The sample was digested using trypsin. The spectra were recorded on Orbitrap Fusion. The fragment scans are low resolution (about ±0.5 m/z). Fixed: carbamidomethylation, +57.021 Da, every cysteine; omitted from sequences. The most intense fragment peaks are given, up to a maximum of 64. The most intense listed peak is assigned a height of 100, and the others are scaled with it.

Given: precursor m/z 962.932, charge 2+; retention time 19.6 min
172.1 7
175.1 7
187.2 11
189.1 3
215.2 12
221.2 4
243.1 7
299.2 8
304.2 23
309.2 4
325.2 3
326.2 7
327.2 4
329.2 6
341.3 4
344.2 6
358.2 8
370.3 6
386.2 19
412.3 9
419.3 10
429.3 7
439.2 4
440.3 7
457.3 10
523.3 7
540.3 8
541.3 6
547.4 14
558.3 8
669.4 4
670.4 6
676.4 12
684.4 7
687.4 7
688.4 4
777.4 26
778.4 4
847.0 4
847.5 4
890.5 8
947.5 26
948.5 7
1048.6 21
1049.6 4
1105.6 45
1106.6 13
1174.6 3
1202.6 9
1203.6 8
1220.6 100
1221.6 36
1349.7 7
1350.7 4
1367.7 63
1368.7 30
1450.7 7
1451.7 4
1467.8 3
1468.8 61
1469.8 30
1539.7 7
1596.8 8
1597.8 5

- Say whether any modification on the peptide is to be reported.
  Negative.

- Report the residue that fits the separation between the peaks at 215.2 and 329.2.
  Between the peaks lies a gap of 114.0, matching asparagine (N), for which the residue mass is 114.0.

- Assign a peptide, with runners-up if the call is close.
  * DVNGATFDGTGLTEQDER 99%

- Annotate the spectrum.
  175.1 = y1+; 187.2 = a2+; 215.2 = b2+; 304.2 = y2+; 329.2 = b3+; 358.2 = a4+; 386.2 = b4+; 419.3 = y3+; 429.3 = a5+; 439.2 = b5-H2O+; 440.3 = b5-NH3+; 457.3 = b5+; 540.3 = b6-H2O+; 547.4 = y4+; 558.3 = b6+; 676.4 = y5+; 684.4 = y12++; 687.4 = b7-H2O+; 777.4 = y6+; 778.4 = y6+ 13C; 847.0 = y16-H2O++; 890.5 = y7+; 947.5 = y8+; 948.5 = y8+ 13C; 1048.6 = y9+; 1049.6 = y9+ 13C; 1105.6 = y10+; 1106.6 = y10+ 13C; 1202.6 = y11-H2O+; 1203.6 = y11-H2O+ 13C; 1220.6 = y11+; 1221.6 = y11+ 13C; 1349.7 = y12-H2O+; 1367.7 = y12+; 1368.7 = y12+ 13C; 1450.7 = y13-H2O+; 1468.8 = y13+; 1469.8 = y13+ 13C; 1539.7 = y14+; 1596.8 = y15+; 1597.8 = y15+ 13C

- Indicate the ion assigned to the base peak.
  The annotation at m/z 1220.6 is y11+, which stands for the last 11 residues (DGTGLTEQDER), charge 1+.

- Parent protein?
  4Fe-4S ferredoxin iron-sulfur binding domain protein (Nmar_0239, A9A307), residues 100 to 117.

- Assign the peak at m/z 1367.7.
  The identity of the m/z 1367.7 peak is y12+: the last 12 residues (FDGTGLTEQDER), charge 1+.